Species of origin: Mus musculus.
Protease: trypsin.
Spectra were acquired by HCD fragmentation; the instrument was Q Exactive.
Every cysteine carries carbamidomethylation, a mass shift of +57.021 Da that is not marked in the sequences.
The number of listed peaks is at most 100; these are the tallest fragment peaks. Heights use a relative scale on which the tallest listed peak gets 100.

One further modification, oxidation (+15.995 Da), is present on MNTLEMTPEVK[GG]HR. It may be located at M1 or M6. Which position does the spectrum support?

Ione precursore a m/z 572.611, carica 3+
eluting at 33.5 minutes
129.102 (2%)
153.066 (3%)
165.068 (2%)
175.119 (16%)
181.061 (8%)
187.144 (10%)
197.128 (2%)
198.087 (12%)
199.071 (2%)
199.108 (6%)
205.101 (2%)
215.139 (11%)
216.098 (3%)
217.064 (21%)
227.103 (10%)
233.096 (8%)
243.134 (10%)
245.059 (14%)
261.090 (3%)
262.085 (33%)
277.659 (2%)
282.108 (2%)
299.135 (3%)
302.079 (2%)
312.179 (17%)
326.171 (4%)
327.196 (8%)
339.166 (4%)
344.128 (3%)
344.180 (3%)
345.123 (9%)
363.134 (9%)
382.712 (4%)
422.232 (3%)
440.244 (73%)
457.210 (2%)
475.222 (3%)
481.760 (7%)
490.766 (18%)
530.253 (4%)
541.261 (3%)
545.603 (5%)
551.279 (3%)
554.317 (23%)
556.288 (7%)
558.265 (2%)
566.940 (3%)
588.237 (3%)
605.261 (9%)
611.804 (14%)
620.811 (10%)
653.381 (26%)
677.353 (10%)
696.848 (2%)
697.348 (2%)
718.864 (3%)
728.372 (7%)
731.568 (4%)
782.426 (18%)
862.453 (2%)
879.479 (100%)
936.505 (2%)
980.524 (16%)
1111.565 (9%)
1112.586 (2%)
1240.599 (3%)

The signal assigned to b2 at 262.085, y9^2+ at 620.811 and y10^2+ at 677.353 is compatible with M1 and not with M6. M1 bears the modification, and the peptide is M[Oxidation]NTLEMTPEVK[GG]HR.

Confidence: 0.99
Peak assignments: y1 at 175.12, internal TL-28 at 187.14, internal TL-18 at 197.13, b2-64 at 198.09, internal TP at 199.11, internal MT-28 at 205.10, internal TL at 215.14, internal NT at 216.10, internal PE at 227.10, internal MT at 233.10, internal LE at 243.13, b2-17 at 245.06, internal EM at 261.09, b2 at 262.09, y3^2+ at 277.66, b3-64 at 299.14, y2 at 312.18, internal PEV at 326.17, y4^2+ at 327.20, internal TLE at 344.18, b3-18 at 345.12, b3 at 363.13, y5-18^2+ at 382.71, y6^2+ at 440.24, internal TLEM at 475.22, y7-18^2+ at 481.76, y7^2+ at 490.77, b5-64 at 541.26, parent-64^3+ at 551.28, y3 at 554.32, y8^2+ at 556.29, parent-17^3+ at 566.94, b5-17 at 588.24, b5 at 605.26, y9-18^2+ at 611.80, y9^2+ at 620.81, y4 at 653.38, y10^2+ at 677.35, y11-18^2+ at 718.86, y5 at 782.43, y6-17 at 862.45, y6 at 879.48, y7 at 980.52, y8 at 1111.57, y9 at 1240.60